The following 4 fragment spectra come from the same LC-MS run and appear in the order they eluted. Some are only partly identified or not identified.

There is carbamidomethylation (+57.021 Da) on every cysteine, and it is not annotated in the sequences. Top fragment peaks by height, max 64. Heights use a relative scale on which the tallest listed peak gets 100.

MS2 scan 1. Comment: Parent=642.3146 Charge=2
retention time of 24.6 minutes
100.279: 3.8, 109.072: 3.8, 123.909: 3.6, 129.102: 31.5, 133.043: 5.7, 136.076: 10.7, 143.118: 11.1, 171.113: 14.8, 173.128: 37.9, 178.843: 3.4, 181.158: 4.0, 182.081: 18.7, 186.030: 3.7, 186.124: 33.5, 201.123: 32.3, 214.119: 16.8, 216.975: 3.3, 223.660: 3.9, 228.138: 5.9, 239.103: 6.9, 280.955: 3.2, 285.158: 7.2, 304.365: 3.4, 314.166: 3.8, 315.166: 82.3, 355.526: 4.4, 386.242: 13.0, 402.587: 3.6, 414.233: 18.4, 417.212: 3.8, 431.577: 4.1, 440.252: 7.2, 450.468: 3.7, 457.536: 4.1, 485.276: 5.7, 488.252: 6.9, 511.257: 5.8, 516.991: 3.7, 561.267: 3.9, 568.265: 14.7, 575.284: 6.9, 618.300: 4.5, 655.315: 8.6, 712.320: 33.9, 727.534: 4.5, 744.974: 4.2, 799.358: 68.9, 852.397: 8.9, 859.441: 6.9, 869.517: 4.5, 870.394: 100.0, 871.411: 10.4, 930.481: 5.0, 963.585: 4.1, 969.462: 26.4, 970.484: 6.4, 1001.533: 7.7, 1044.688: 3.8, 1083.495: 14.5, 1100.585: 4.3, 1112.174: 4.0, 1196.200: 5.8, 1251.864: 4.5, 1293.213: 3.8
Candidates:
  SLNVASGSGKSGGY - confident
From protein: Keratin, type II cytoskeletal 71 (KRT71, Q3SY84) | Location: 56-69 | Organism: Homo sapiens | Neutral mass: 1282.615 Da
Peak labels: 182.081 -> y1, 239.103 -> y2, 511.257 -> y5, 568.265 -> y6, 655.315 -> y7, 712.320 -> y8, 799.358 -> y9, 870.394 -> y10, 969.462 -> y11, 1083.495 -> y12, 201.123 -> b2, 315.166 -> b3, 414.233 -> b4, 485.276 -> b5, 852.397 -> y10-H2O, 970.484 -> b11-H2O, 173.128 -> a2, 386.242 -> a4, 143.118 -> VA-CO internal, 171.113 -> VA internal, 186.124 -> GK internal, 214.119 -> NV internal, 136.076 -> imm(Y)

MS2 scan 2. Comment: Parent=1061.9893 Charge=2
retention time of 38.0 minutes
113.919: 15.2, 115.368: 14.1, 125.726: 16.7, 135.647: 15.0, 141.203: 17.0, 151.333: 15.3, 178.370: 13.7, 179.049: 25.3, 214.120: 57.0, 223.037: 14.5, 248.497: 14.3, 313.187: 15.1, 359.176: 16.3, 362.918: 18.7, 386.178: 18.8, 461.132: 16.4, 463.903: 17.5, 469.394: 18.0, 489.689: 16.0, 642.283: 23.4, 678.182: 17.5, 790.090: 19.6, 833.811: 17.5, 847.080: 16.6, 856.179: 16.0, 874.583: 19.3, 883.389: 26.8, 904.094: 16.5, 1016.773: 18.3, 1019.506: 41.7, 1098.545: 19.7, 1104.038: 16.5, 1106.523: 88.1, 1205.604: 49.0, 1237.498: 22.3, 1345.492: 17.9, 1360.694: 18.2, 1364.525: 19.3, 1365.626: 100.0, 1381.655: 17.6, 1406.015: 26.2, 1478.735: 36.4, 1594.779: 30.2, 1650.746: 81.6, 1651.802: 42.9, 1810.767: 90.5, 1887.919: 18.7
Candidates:
  GGVVCGDLCVSGSRPVTGSVC - probable
Neutral mass: 2121.964 Da
Peak labels: 179.049 -> y1, 1019.506 -> y10, 1106.523 -> y11, 1205.604 -> y12, 1365.626 -> y13, 1478.735 -> y14, 1650.746 -> y16, 1810.767 -> y17, 214.120 -> b3, 313.187 -> b4, 359.176 -> VVC internal

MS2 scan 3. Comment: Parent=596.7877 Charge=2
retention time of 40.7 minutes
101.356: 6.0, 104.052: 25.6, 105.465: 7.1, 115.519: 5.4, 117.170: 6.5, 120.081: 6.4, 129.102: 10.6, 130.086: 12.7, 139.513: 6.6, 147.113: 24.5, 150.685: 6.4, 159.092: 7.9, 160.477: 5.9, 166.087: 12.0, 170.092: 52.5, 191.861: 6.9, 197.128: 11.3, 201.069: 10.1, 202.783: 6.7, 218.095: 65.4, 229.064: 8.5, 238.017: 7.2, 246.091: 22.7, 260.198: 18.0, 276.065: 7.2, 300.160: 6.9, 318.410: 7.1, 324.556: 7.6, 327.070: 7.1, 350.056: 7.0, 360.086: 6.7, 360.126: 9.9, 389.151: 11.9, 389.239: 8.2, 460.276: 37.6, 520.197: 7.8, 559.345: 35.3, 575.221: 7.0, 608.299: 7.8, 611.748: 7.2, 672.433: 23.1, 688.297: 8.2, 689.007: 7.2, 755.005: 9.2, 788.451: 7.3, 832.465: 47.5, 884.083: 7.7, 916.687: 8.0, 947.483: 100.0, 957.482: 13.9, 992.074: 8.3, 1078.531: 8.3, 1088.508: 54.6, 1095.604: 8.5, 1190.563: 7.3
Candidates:
  NMDCIVAEIK - confident
From protein: Keratin, type II cuticular Hb3 (KRT83, P78385) | Location: 275-284 | Organism: Homo sapiens | Neutral mass: 1191.561 Da
Peak labels: 147.113 -> y1, 260.198 -> y2, 389.239 -> y3, 460.276 -> y4, 559.345 -> y5, 672.433 -> y6, 832.465 -> y7, 947.483 -> y8, 1078.531 -> y9, 246.091 -> b2, 129.102 -> y1-H2O, 130.086 -> y1-NH3, 229.064 -> b2-NH3, 218.095 -> a2, 276.065 -> DC internal, 389.151 -> DCI internal, 104.052 -> imm(M)

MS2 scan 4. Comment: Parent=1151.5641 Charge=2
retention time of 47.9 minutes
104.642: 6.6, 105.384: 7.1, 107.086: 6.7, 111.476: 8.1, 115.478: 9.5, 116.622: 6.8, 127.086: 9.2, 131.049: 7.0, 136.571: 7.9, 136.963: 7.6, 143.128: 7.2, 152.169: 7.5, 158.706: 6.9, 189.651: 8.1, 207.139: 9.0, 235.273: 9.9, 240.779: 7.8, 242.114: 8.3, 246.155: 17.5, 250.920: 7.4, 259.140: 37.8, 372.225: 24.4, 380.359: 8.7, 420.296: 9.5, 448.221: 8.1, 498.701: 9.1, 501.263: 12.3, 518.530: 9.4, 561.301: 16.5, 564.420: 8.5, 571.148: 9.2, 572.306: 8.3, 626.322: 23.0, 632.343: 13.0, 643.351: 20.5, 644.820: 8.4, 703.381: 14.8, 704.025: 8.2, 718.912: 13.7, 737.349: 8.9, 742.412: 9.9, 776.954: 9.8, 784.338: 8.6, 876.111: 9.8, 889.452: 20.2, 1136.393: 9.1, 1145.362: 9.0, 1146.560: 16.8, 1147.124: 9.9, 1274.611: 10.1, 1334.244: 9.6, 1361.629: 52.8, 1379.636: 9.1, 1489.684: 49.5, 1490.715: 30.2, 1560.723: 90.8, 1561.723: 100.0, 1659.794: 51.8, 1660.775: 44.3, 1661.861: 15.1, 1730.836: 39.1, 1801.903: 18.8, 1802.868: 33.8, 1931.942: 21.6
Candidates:
  [Carbamyl]-SKLEAAVAQSEQQGEAALSDAR - possible
  SK[Carbamyl]LEAAVAQSEQQGEAALSDAR - possible
Positional isomers that this scan does not fully resolve.
Neutral mass: 2301.114 Da
Peak labels, assuming the first: 246.155 -> y2, 448.221 -> y4, 561.301 -> y5, 632.343 -> y6, 703.381 -> y7, 889.452 -> y9, 1274.611 -> y12, 1361.629 -> y13, 1489.684 -> y14, 1560.723 -> y15, 1659.794 -> y16, 1730.836 -> y17, 1801.903 -> y18, 259.140 -> b2, 372.225 -> b3, 501.263 -> b4, 572.306 -> b5, 643.351 -> b6, 742.412 -> b7, 242.114 -> b2-NH3, 626.322 -> b6-NH3, 1561.723 -> y15 iso1

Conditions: This sample is of Homo sapiens origin. Fragmentation | HCD.